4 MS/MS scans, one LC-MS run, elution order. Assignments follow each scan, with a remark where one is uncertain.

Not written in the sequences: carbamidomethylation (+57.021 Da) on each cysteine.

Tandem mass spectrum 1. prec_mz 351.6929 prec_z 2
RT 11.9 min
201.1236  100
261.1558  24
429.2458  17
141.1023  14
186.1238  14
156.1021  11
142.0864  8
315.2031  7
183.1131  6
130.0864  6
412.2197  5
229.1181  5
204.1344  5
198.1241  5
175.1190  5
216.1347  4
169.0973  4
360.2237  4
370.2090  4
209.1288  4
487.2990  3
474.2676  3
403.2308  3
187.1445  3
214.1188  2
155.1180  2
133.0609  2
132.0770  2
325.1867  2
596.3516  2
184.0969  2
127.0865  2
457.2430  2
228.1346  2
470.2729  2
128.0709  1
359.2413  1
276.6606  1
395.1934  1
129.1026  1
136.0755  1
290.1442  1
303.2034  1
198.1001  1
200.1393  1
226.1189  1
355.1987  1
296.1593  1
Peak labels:
- 204.1344: y2
- 261.1558: y3
- 201.1236: b2
- 355.1987: b4
- 129.1026: y1-H2O
- 130.0864: y1-NH3
- 186.1238: y2-H2O
- 183.1131: b2-H2O
Rank 1: LSPGSGGK (confidence 40%); or something unlisted (confidence 60%)

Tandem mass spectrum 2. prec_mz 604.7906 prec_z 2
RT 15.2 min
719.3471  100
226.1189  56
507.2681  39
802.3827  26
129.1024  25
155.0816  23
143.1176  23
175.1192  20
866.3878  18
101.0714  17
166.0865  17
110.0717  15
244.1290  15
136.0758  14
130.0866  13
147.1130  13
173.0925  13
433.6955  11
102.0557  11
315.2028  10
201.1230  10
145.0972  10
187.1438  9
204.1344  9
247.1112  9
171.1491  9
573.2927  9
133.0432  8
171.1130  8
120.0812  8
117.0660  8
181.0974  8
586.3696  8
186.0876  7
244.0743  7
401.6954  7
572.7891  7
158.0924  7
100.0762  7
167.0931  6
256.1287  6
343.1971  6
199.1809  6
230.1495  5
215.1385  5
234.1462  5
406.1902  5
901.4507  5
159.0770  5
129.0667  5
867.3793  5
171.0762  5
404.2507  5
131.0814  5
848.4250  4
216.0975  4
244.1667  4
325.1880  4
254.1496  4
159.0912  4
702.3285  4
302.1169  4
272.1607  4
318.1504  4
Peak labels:
- 175.1192: y1
- 507.2681: y4
- 719.3471: y6
- 866.3878: y7
- 433.6955: y7²⁺
- 173.0925: b2
- 244.1290: b3
- 343.1971: b4
- 158.0924: y1-NH3
- 702.3285: y6-NH3
- 802.3827: y7-CH4SO
- 401.6954: y7-CH4SO²⁺
- 901.4507: y8-CH4SO
- 155.0816: b2-H2O
- 226.1189: b3-H2O
- 325.1880: b4-H2O
- 145.0972: a2
- 315.2028: a4
- 572.7891: precursor-CH4SO²⁺
- 143.1176: AV-CO internal
- 171.1130: AV internal
- 186.0876: GQ internal
- 247.1112: VM[Oxidation] internal
- 254.1496: TAV-H2O internal
- 272.1607: TAV internal
- 318.1504: AVM[Oxidation] internal
- 101.0714: immonium Q
- 120.0812: immonium F
- 573.2927: precursor-CH4SO²⁺ isotope
Rank 1: ATAVM[Oxidation]PDGQFR (confidence 99%)

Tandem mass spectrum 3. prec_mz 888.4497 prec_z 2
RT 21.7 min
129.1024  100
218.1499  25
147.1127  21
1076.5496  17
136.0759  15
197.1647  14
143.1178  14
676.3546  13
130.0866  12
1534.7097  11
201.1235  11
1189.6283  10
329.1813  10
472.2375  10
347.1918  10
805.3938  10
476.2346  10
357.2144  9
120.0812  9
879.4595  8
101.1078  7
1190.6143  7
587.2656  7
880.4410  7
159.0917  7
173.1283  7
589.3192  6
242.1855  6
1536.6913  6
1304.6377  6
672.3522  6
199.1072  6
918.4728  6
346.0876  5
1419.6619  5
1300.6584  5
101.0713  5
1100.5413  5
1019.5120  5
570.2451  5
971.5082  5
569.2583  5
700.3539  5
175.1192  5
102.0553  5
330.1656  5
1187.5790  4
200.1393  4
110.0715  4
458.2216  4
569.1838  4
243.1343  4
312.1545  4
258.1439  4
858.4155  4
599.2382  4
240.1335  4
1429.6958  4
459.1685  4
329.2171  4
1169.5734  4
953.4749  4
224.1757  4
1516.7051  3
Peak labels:
- 147.1127: y1
- 218.1499: y2
- 347.1918: y3
- 476.2346: y4
- 589.3192: y5
- 676.3546: y6
- 805.3938: y7
- 918.4728: y8
- 1019.5120: y9
- 1076.5496: y10
- 1189.6283: y11
- 1304.6377: y12
- 1419.6619: y13
- 1534.7097: y14
- 242.1855: b2
- 357.2144: b3
- 472.2375: b4
- 587.2656: b5
- 700.3539: b6
- 858.4155: b8
- 971.5082: b9
- 1100.5413: b10
- 1187.5790: b11
- 1300.6584: b12
- 1429.6958: b13
- 129.1024: y1-H2O
- 130.0866: y1-NH3
- 200.1393: y2-H2O
- 201.1235: y2-NH3
- 329.1813: y3-H2O
- 330.1656: y3-NH3
- 458.2216: y4-H2O
- 1516.7051: y14-H2O
- 224.1757: b2-H2O
- 569.2583: b5-H2O
- 570.2451: b5-NH3
- 953.4749: b9-H2O
- 1169.5734: b11-H2O
- 101.1078: a1
- 329.2171: a3
- 672.3522: a6
- 879.4595: precursor-H2O²⁺
- 243.1343: IE internal
- 346.0876: DDD internal
- 459.1685: IDDD internal
- 102.0553: immonium E
Rank 1: KIDDDLGTIESLEEAK (confidence 99%)

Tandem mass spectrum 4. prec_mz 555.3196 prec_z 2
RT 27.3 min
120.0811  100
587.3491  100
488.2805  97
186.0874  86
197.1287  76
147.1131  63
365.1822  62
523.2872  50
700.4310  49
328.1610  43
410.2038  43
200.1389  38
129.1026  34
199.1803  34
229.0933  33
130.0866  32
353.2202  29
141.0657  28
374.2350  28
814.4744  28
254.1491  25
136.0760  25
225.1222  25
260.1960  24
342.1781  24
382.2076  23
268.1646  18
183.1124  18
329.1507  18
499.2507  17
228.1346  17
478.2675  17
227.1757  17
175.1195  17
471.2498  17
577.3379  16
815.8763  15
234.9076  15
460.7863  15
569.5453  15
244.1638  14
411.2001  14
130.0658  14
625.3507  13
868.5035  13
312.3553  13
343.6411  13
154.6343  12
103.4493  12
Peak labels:
- 147.1131: y1
- 260.1960: y2
- 374.2350: y3
- 488.2805: y4
- 587.3491: y5
- 700.4310: y6
- 814.4744: y7
- 225.1222: b2
- 410.2038: b4
- 523.2872: b5
- 129.1026: y1-H2O
- 130.0866: y1-NH3
- 471.2498: y4-NH3
- 197.1287: a2
- 268.1646: a3
- 382.2076: a4
- 186.0874: AN internal
- 200.1389: NL-CO internal
- 228.1346: NL internal
- 229.0933: NN internal
- 328.1610: VNN internal
- 342.1781: NNL internal
Rank 1: [Gln->pyro-Glu]-QLANLVNNLK (confidence 99%)

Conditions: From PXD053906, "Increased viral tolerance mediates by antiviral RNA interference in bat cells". The sample derives from Pteropus alecto. The study asks whether bat cells use antiviral RNA interference and how Dicer and pattern-recognition receptors such as RIG-I engage viral double-stranded RNA. Bat kidney cells (PaKi) were infected with Sindbis virus, and dsRNA-bound proteins were pulled down with the J2 anti-dsRNA antibody or control IgG, in triplicate, for proteomic comparison. The sample: strain: PaKi (bat kidney cell line); material: cell lysate immunoprecipitate; treatment: Sindbis virus (SINV-GFP) infection; dose: MOI 0.5; time: 24 h post infection; extract: IgG control pull-down. Cleavage enzyme: trypsin. Fragmentation by HCD; spectra measured on Q Exactive HF.